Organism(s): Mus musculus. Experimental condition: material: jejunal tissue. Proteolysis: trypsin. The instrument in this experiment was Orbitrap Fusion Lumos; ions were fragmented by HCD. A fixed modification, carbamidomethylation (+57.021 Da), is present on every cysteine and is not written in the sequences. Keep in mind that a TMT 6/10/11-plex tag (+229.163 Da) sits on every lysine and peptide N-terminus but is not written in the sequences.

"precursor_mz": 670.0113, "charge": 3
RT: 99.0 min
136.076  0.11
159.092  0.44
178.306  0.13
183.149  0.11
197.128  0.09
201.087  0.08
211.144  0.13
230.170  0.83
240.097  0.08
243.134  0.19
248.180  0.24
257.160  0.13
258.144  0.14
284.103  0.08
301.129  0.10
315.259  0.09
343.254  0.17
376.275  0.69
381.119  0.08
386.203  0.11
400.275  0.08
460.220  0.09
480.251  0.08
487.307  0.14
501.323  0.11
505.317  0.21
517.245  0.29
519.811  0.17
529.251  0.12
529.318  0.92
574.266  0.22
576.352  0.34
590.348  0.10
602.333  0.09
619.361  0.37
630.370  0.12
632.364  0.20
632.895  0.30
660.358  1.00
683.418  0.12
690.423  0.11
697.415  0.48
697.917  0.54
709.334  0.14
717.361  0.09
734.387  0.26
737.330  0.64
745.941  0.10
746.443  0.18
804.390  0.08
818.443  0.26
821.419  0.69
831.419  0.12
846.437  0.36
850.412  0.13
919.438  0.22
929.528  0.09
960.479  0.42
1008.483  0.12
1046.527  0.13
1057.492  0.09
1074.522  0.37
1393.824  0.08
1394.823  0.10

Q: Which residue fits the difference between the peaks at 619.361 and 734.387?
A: The gap is 115.026, which matches aspartate (D), residue mass 115.027.

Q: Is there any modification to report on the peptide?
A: Modifications to report: none.

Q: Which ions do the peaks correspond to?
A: y_1 +K (376.275) | y_2 +E (505.317) | y_3 +N (619.361) | y_4 +D (734.387) | y_5 +S (821.419) | b_1 +L (343.254) | b_2 +G (400.275) | b_3 +E (529.318) | b_4 +M (660.358) | b_5 +W (846.437) | b_6 +N (960.479) | b_7 +N (1074.522) | y_2-H2O (487.307) | y_3-NH3 (602.333) | y_4-NH3 (717.361) | y_5-NH3 (804.390) | b_7-NH3 (1057.492) | a_1 (315.259) | a_3 (501.323) | a_4 (632.364) | a_5 (818.443) | a_7 (1046.527) | WN internal (301.129) | imm W (159.092) | cleaved tag (230.170)

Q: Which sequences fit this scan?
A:
1. LGEMWNNLSDNEK - 0.99

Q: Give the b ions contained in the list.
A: b1, b2, b3, b4, b5, b6 and b7.

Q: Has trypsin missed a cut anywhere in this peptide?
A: None present.